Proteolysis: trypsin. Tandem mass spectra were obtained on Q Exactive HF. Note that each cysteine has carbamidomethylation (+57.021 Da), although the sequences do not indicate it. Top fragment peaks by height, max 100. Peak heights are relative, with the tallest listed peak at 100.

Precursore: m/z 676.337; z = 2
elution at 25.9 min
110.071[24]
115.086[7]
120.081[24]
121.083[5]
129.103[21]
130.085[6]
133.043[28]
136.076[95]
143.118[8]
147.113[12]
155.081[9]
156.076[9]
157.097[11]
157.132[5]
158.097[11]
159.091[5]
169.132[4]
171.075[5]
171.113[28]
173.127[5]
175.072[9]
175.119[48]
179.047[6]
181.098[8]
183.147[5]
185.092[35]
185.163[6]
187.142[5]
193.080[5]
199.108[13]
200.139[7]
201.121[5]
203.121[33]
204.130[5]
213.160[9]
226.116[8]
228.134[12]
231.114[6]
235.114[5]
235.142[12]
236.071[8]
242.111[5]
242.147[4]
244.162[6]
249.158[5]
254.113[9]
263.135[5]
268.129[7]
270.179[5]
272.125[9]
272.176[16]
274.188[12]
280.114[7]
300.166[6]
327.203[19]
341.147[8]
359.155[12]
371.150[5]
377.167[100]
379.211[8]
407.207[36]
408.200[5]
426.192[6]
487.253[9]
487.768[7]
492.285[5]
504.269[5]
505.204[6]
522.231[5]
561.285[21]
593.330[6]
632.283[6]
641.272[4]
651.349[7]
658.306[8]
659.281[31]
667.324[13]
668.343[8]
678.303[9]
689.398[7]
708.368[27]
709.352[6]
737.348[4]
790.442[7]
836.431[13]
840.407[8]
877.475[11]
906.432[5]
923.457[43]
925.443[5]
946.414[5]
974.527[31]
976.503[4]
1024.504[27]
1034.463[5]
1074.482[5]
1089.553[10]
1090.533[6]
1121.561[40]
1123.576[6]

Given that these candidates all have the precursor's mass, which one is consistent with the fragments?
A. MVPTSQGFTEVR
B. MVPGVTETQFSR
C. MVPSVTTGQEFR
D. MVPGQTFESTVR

Candidate A. Count the b and y ions that match: 11 for A, 6 for B, 6 for C and 6 for D.

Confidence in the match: 99%
Fragment assignments:
120.08 → immonium F
121.08 → immonium F 13C
175.12 → y1
203.12 → a2
231.11 → b2
274.19 → y2
487.25 → y4-NH3
504.27 → y4
561.29 → y10^2
651.35 → y5
667.32 → prec-H2O^2
708.37 → y6
836.43 → y7
906.43 → y8-NH3
923.46 → y8
1024.50 → y9
1121.56 → y10